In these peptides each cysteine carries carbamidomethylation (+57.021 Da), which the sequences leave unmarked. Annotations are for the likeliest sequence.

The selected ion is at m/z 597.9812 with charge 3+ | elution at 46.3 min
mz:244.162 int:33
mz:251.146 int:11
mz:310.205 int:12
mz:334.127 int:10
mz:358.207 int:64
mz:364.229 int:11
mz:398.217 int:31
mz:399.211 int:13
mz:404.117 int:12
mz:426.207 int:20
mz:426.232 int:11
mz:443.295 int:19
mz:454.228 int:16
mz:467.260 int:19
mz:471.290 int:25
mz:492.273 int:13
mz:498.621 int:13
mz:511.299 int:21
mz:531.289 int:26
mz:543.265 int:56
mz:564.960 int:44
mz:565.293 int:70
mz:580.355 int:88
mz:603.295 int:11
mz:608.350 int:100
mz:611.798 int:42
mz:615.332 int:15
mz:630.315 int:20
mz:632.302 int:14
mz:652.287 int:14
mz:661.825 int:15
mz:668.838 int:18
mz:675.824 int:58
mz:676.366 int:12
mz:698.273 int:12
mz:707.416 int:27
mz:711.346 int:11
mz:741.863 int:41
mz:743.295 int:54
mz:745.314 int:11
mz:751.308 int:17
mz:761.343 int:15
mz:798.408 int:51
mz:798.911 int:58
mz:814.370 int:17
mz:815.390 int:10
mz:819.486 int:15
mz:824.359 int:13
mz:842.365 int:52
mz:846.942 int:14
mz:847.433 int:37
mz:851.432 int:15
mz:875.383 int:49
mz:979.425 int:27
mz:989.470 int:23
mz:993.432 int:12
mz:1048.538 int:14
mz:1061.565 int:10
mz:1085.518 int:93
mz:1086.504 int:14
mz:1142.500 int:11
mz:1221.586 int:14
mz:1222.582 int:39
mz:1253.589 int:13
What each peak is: 244.162 = y2 | 632.302 = y5 | 761.343 = y6 | 875.383 = y7 | 1085.518 = y9 | 543.265 = y9++ | 1222.582 = y10 | 611.798 = y10++ | 741.863 = y12++ | 798.408 = y13++ | 846.942 = y14++ | 564.960 = y14+++ | 310.205 = b3 | 707.416 = b6 | 358.207 = internal PLF | 398.217 = internal FLH | 404.117 = internal NEC | 454.228 = internal PLNE | 471.290 = internal PLFL | 511.299 = internal LFLH | 608.350 = internal PLFLH | 743.295 = internal PLNECE | 565.293 = y14+++ M+1 | 798.911 = y13++ M+1
Rank 1: VPLFLHPLNECEVPK (99%)
Modifications: only the fixed ones | Monoisotopic mass: 1790.9389 Da | Explained intensity: 56% | Bond coverage: 9 of 14 | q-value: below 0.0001 | Neutral mass: 1790.922 Da | Order taken from the database: F4-L5, P7-L8, C11-V13, P14-K15

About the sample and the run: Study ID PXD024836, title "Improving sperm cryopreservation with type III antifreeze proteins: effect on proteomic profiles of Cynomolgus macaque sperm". Conditions of this sample: organism: Macaca fascicularis; material: sperm. Proteolytic enzyme: trypsin. The spectra were recorded on timsTOF Pro.